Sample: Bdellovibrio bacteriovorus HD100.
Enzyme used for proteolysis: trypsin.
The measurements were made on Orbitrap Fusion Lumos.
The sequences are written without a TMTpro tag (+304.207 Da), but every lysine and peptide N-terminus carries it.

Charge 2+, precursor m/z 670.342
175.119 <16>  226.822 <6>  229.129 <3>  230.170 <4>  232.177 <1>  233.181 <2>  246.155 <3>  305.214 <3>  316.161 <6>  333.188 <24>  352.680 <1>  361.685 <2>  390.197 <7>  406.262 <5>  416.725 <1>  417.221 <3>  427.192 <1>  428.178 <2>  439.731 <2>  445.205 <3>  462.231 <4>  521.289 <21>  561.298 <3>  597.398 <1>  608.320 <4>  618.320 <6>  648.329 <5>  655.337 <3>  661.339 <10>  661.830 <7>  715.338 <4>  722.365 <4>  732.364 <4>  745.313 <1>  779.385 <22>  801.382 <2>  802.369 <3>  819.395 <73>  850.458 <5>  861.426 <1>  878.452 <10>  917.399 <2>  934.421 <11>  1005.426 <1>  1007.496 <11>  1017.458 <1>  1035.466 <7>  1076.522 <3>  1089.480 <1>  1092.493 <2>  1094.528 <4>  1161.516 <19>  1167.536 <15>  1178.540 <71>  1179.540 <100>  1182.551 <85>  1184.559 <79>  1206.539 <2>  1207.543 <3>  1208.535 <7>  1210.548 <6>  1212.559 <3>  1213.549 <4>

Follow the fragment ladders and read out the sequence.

The precursor at m/z 670.342, charge 2+, has a neutral mass of 1338.669 Da.

Series: y; read from: C-terminus; start: water plus a proton (19.018):
y1 175.119: +156.101 = R
y2 246.155: +71.036 = A
y3 333.188: +87.033 = S
y4 462.231: +129.043 = E
y5 561.298: +99.067 = V
y6 618.320: +57.022 = G
y7 732.364: +114.044 = N
y8 819.395: +87.031 = S
y9 934.421: +115.026 = D
Gap from the last y ion to MH+: 405.26 = T with the terminal +304.21

b ions: N-terminus first, starting mass one proton (1.007):
b1 406.262: +405.255 = T with the terminal +304.21
b2 521.289: +115.027 = D
b3 608.320: +87.031 = S
b4 722.365: +114.045 = N
b5 779.385: +57.020 = G
b6 878.452: +99.067 = V
b7 1007.496: +129.044 = E
b8 1094.528: +87.032 = S
Whole peptide (MH+, less water) minus the last b ion: 227.14 = a gap (could be A + R, or L/I + N, or Q + V, in either order)

Match = TDSNGVESAR, mass (calc.) = 1338.670 Da.

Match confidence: 99%
Peak assignments:
  819.40 y8
  333.19 y3
  779.39 b5
  521.29 b2
  175.12 y1
  1007.50 b7
  934.42 y9
  661.34 prec-H2O++
  878.45 b6
  661.83 prec-NH3++
  618.32 y6
  316.16 y3-NH3
  850.46 a6
  406.26 b1
  722.37 b4
  732.36 y7
  715.34 y7-NH3
  1094.53 b8
  608.32 b3
  462.23 y4
  305.21 tag ion
  229.13 y2-NH3
  445.21 y4-NH3
  802.37 y8-NH3
  246.16 y2
  1076.52 b8-H2O
  561.30 y5
  801.38 y8-H2O
  917.40 y9-NH3
  861.43 b6-NH3